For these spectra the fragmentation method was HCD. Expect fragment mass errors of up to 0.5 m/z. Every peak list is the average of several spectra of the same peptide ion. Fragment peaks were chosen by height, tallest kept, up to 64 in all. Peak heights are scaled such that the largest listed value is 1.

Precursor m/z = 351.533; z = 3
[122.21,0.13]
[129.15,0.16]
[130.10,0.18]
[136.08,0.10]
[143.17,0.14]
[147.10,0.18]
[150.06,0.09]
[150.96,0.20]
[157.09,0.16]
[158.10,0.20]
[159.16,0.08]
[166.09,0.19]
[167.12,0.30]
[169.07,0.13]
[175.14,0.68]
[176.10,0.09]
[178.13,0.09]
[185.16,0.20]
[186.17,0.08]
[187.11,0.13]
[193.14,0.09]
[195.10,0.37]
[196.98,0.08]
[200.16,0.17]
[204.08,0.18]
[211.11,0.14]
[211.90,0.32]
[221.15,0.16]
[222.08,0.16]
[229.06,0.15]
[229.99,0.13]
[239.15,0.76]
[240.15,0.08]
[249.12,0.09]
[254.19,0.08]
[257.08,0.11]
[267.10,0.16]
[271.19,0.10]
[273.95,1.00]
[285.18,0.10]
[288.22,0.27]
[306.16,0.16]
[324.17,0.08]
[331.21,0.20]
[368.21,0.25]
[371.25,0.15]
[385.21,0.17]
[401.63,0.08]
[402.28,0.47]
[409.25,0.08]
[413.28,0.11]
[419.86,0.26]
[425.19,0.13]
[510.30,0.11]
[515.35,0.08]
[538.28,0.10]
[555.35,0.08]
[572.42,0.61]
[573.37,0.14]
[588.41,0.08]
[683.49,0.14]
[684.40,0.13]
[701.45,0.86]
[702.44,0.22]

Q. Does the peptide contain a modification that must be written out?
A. No, none to report.

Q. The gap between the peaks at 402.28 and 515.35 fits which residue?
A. The two peaks differ by 113.07; this matches leucine or isoleucine (L/I), residue mass 113.08.

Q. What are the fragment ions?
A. 175.14 (y1 +R) | 288.22 (y2 +L) | 402.28 (y3 +N) | 515.35 (y4 +I) | 572.42 (y5 +G) | 701.45 (y6 +E) | 419.86 (y7(2+) +H) | 538.28 (b5) | 157.09 (y1-H2O) | 158.10 (y1-NH3) | 271.19 (y2-NH3) | 385.21 (y3-NH3) | 555.35 (y5-NH3) | 573.37 (y5 13C) | 702.44 (y6 13C)

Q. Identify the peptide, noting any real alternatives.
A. ITHEGINLR [very high, 99%]

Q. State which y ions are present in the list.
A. y1, y2, y3, y4, y5, y6 and y7.